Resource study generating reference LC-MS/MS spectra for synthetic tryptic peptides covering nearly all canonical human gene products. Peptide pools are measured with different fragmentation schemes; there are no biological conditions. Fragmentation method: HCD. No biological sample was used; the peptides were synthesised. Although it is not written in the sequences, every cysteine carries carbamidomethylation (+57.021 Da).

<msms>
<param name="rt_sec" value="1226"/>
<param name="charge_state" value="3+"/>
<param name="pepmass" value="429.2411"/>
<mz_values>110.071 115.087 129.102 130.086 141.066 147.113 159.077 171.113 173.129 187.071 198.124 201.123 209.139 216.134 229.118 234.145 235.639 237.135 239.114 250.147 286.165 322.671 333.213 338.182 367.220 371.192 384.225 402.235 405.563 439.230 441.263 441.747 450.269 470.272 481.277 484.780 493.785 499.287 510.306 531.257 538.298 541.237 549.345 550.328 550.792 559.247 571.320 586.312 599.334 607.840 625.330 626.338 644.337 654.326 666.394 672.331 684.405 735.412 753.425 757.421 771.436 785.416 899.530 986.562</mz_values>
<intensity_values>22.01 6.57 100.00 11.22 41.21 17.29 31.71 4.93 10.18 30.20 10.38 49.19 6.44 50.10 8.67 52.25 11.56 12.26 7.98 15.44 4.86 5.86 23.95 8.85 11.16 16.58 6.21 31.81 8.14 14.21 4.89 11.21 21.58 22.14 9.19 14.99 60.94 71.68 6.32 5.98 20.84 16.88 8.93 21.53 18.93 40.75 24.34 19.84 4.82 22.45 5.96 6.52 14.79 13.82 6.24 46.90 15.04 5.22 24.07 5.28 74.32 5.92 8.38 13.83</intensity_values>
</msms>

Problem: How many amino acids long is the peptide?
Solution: A total of 12 residues.

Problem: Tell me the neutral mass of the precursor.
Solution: 1284.701 Da. Working: subtract the proton mass 1.00728 from the m/z, then multiply by 3.

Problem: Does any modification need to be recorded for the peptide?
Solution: No.

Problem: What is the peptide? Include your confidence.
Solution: ADISKSLTHVSK [secure]

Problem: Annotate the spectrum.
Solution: 147.113 [y1 +K], 234.145 [y2 +S], 333.213 [y3 +V], 470.272 [y4 +H], 235.639 [y4^2+], 571.320 [y5 +T], 286.165 [y5^2+], 684.405 [y6 +L], 771.436 [y7 +S], 899.530 [y8 +K], 450.269 [y8^2+], 986.562 [y9 +S], 493.785 [y9^2+], 550.328 [y10^2+ +I], 367.220 [y10^3+], 607.840 [y11^2+ +D], 405.563 [y11^3+], 187.071 [b2 +AD], 129.102 [y1-H2O], 130.086 [y1-NH3], 216.134 [y2-H2O], 666.394 [y6-H2O], 753.425 [y7-H2O], 441.263 [y8-H2O^2+], 484.780 [y9-H2O^2+], 159.077 [a2], 173.129 [int(IS-CO)], 201.123 [int(IS)], 209.139 [int(HV-CO)], 229.118 [int(DI)], 237.135 [int(HV)], 239.114 [int(TH)], 338.182 [int(THV)], 439.230 [int(SLTH)], 110.071 [immonium H]